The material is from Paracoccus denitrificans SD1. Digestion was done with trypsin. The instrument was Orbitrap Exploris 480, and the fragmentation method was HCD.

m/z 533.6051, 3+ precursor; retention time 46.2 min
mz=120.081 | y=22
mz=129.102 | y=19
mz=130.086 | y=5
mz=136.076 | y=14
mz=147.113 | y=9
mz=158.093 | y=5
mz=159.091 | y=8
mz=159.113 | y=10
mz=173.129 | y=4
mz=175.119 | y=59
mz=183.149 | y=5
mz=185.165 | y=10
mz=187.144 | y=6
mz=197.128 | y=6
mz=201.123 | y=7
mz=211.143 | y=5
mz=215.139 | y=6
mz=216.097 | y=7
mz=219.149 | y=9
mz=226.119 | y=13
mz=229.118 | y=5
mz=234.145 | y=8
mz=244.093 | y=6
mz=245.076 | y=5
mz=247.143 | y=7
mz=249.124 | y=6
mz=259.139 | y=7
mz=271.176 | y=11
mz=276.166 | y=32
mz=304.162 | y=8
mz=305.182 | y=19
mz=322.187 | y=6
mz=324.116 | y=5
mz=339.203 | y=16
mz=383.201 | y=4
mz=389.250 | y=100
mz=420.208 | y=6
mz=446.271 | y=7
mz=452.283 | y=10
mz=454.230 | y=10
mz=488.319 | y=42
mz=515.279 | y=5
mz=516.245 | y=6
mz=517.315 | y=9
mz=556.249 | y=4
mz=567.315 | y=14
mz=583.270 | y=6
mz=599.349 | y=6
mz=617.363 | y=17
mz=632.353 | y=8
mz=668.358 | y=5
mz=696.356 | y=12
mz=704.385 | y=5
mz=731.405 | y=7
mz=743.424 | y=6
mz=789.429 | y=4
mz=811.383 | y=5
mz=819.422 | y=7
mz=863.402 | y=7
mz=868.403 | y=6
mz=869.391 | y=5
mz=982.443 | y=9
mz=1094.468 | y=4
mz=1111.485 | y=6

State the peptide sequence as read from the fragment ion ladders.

Converting the precursor at m/z 533.6051 (3+) to neutral mass gives 1597.793 Da.

The y series is read from the C-terminus and starts from water plus a proton (19.018):
y1 175.119: +156.101 = R
y2 276.166: +101.047 = T
y3 389.250: +113.084 = L/I
y4 488.319: +99.069 = V
y5 617.363: +129.044 = E
y6 731.405: +114.042 = N
Gap from the last y ion to MH+: 867.40 = a gap, not read here

Reading from the N-terminal end, the b series starts at a proton (1.007):
b2 211.143: +210.136 = a gap (could be L/I + P, in either order)
b3 339.203: +128.060 = Q
b4 452.283: +113.080 = L/I
b5 567.315: +115.032 = D
b6 696.356: +129.041 = E
b7 811.383: +115.027 = a mass that would fit D
b8 868.403: +57.020 = G
b9 982.443: +114.040 = N
b10 1111.485: +129.042 = E

That gives (210.136 Da)QLDE(115.027 Da)GNEVLTR; these steps do not settle the rest. I and L are not distinguished.

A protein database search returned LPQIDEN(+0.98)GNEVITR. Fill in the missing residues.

Gap 210.136 -> LP (210.137)
Gap 115.027 -> N(+0.98) (115.027)
Peptide mass: 1597.795 Da (calculated).

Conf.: 95%
Peak assignments: 389.250 = y3+; 175.119 = y1+; 488.319 = y4+; 276.166 = y2+; 617.363 = y5+; 339.203 = b3+; 567.315 = b5+; 226.119 = int. PQ; 696.356 = b6+; 454.230 = int. PQID; 452.283 = b4+; 982.443 = b9+; 201.123 = int. ID-CO; 216.097 = int. NE-CO; 259.139 = y2-NH3+; 731.405 = y6+; 1111.485 = b10+; 583.270 = int. PQIDE; 197.128 = int. IT-H2O; 187.144 = int. IT-CO; 215.139 = int. IT; 868.403 = b8+; 244.093 = int. NE; 599.349 = y5-H2O+; 183.149 = a2+; 158.093 = y1-NH3+; 229.118 = int. ID; 811.383 = b7+; 245.076 = int. DE; 211.143 = b2+; 668.358 = a6+; 1094.468 = b10-NH3+